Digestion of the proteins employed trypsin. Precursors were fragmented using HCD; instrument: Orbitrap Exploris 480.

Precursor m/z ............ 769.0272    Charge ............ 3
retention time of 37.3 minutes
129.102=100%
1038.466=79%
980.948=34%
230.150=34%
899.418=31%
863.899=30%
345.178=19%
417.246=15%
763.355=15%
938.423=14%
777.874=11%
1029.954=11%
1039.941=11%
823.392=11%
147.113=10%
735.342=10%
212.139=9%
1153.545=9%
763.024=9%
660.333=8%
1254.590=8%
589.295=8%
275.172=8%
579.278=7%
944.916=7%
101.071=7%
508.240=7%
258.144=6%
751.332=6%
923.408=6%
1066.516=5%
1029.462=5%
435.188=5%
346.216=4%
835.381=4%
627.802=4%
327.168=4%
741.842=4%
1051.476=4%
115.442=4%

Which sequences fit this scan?
TKDYAGDTAQTSKDYAGDAAQK [0.99]

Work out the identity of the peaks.
y1-H2O+ at 129.102, y20++ at 1038.466, y19++ at 980.948, b2+ at 230.150, y18++ at 899.418, y17++ at 863.899, b3+ at 345.178, y4+ at 417.246, parent-NH3+++ at 763.355, y9+ at 938.423, y15++ at 777.874, y20-NH3++ at 1029.954, y8+ at 823.392, y1+ at 147.113, y21+++ at 735.342, b2-H2O+ at 212.139, y11+ at 1153.545, parent-H2O+++ at 763.024, y7+ at 660.333, y12+ at 1254.590, y6+ at 589.295, y2+ at 275.172, b5+ at 579.278, b18++ at 944.916, imm. Q at 101.071, b4+ at 508.240, y2-NH3+ at 258.144, b7+ at 751.332, b9+ at 923.408, y10+ at 1066.516, y20-H2O++ at 1029.462, y16++ at 835.381, y12++ at 627.802, b3-H2O+ at 327.168, b14++ at 741.842, b10+ at 1051.476